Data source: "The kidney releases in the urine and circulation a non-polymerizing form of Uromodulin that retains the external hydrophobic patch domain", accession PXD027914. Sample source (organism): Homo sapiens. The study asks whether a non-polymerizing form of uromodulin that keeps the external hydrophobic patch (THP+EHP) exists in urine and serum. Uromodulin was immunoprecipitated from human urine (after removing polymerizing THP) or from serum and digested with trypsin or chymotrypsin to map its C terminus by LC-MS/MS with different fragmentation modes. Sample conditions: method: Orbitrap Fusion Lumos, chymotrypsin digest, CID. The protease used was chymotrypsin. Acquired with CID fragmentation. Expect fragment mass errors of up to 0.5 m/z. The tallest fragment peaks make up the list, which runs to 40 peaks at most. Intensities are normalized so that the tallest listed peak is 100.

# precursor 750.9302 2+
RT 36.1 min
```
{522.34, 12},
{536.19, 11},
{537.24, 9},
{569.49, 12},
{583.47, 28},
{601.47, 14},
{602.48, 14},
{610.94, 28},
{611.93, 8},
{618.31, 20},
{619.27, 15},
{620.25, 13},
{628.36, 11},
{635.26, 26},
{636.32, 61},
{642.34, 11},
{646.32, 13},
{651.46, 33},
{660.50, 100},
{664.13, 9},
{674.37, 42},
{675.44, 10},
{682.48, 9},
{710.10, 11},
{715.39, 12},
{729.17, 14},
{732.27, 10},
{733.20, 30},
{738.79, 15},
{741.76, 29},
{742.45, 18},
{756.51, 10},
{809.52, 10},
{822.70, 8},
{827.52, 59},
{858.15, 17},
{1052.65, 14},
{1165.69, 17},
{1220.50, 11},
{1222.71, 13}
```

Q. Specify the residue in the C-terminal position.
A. Tyrosine, i.e. Y.

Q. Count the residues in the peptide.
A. Peptide length = 15 residues.

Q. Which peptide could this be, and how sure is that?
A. RVISTAKAPGAIGPY (near certain, 99%)

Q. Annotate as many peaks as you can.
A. b12++ at 583.47, b6 at 628.36, b14++ at 660.50, y7 at 674.37, y7 isotope at 675.44, b7 at 756.51, b8-H2O at 809.52, b8 at 827.52, b11 at 1052.65, b12 at 1165.69, b13 at 1222.71

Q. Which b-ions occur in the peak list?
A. b6, b7, b8, b11, b12, b13 and b14.